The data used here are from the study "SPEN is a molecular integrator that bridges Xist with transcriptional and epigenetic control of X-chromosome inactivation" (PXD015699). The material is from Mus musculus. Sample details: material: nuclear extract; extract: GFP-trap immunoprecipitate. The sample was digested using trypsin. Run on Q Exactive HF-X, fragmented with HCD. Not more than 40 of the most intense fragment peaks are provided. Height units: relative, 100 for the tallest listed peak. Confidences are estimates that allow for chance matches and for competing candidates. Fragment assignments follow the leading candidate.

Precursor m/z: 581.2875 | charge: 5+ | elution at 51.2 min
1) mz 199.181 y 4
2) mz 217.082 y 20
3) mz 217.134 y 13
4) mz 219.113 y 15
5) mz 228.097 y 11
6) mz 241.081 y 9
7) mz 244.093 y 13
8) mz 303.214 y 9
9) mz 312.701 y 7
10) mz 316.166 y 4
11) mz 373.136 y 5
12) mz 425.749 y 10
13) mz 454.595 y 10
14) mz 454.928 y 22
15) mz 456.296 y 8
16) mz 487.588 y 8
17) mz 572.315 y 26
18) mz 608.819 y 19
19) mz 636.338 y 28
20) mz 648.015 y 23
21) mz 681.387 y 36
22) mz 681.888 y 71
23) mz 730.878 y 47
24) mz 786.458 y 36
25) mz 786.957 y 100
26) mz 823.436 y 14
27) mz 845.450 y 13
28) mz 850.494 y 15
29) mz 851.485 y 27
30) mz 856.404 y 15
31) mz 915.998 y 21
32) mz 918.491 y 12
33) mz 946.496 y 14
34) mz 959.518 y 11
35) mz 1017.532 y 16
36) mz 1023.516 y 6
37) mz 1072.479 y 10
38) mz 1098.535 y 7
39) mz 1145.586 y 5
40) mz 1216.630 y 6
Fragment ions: y_2 +RK (303.214); y_5 +GPD (572.315); y_8 +SSV (845.450); y_9 +T (946.496); y_10 +A (1017.532); y_11 +Q (1145.586); y_12 +A (1216.630); y_12^2+ (608.819); y_14^2+ +PF (730.878); y_14^3+ (487.588); b_2 +SE (217.082); b_8 (856.404); b_10 +SE (1072.479); internal PFA (316.166)
Best candidate: SEPVKEEGSELEQPFAQATSSVGPDRK 0.90
PTMs: none
Monoisotopic mass: 2901.3992 Da
Precursor mass error: +0.7 ppm
Cleavages seen: 11 of 26
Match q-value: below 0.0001
Neutral mass: 2901.401 Da
Residues whose order the peaks leave open: S1-E2, P3-G8, S9-E10, L11-Q13, P14-F15, S20-V22, G23-D25, R26-K27